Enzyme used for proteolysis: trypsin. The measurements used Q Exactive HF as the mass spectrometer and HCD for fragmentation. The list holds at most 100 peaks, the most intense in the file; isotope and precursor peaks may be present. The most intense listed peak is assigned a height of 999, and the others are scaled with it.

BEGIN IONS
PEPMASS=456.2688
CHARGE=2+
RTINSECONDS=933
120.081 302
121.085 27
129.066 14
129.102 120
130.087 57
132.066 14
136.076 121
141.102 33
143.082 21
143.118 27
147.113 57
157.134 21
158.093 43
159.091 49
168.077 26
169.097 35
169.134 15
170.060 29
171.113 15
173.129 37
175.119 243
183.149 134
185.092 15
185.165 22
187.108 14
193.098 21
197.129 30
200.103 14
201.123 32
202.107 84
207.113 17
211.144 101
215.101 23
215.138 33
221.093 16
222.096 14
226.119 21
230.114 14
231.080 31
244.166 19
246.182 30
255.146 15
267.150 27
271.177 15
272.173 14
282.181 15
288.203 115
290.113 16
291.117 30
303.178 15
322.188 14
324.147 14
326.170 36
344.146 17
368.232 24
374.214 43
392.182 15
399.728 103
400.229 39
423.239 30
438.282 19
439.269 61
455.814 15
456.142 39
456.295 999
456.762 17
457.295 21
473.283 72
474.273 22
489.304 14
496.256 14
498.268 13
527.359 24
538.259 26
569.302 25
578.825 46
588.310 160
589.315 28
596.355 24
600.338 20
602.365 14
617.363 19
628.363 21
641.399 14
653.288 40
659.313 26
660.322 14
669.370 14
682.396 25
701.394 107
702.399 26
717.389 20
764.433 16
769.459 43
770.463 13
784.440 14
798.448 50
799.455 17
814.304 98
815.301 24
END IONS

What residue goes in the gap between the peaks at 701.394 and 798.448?
It works out to 97.054, which fits proline (P) (residue mass 97.053).

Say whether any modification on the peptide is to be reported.
Negative.

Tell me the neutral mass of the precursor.
(m/z − 1.00728) × 2 = 910.523 Da.

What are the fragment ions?
* 175.119 = y1+
* 588.310 = y6+
* 183.149 = a2+
* 701.394 = y7+
* 399.728 = y8++
* 211.144 = b2+
* 473.283 = y5+
* 798.448 = y8+
* 374.214 = y4+
* 158.093 = y1-NH3+
* 400.229 = y8++ M+1
* 326.170 = internal PLD
* 589.315 = y6+ M+1
* 702.399 = y7+ M+1
* 799.455 = y8+ M+1
* 303.178 = y3+
* 200.103 = internal AAG

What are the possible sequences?
IPLDVAAGR - almost certain